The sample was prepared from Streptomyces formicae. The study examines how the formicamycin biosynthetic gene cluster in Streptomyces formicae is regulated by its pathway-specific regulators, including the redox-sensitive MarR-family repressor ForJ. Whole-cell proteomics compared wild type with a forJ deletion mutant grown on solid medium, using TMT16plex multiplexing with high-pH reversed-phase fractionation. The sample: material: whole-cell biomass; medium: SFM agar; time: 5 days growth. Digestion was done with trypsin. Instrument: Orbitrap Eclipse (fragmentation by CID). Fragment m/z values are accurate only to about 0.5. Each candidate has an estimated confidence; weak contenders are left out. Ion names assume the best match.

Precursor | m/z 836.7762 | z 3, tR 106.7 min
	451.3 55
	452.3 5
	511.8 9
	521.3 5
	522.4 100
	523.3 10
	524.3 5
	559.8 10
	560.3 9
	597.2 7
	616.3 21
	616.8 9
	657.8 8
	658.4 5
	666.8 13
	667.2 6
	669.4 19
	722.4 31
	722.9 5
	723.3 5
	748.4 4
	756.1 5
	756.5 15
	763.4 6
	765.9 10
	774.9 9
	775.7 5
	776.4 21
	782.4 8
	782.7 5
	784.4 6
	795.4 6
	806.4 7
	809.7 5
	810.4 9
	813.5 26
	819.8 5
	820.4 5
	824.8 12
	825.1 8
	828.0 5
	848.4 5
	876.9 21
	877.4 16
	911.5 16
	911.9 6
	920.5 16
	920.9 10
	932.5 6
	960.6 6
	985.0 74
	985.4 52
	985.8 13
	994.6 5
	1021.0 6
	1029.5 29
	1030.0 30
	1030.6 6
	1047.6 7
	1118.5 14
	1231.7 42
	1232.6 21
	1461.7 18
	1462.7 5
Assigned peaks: y1 = 451.3; y1 M+1 = 452.3; y2 = 522.4; y2 M+1 = 523.3; b9²⁺ = 559.8; b10²⁺ = 616.3; b11-H2O²⁺ = 657.8; b11²⁺ = 666.8; y3 = 669.4; b12-H2O²⁺ or y11-H2O²⁺ = 722.4; b5 = 748.4; y4 = 756.5; b13-H2O²⁺ = 765.9; b13²⁺ = 774.9; y5-H2O = 795.4; y5 = 813.5; y13²⁺ = 824.8; b14²⁺ = 848.4; b15²⁺ = 876.9; b16-H2O²⁺ = 911.5; b16²⁺ = 920.5; b7 = 932.5; y6 = 960.6; b17-H2O²⁺ = 985.0; b18²⁺ = 1030.0; b9 = 1118.5; b10 = 1231.7; b10 M+1 = 1232.6; b12 or y11 = 1461.7
Leading candidate: (tmtpro)-DGVGDLADAITESFGSFAK(tmtpro)
Assignment confidence: confident, 99%
Monoisotopic mass: 2507.3041 Da
Cleavages seen: 12 of 18
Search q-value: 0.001
Organism: Streptomyces formicae
Precursor neutral mass: 2507.307 Da
Order not fixed by the main ion series: D1-D5, D8-A9, E12-S13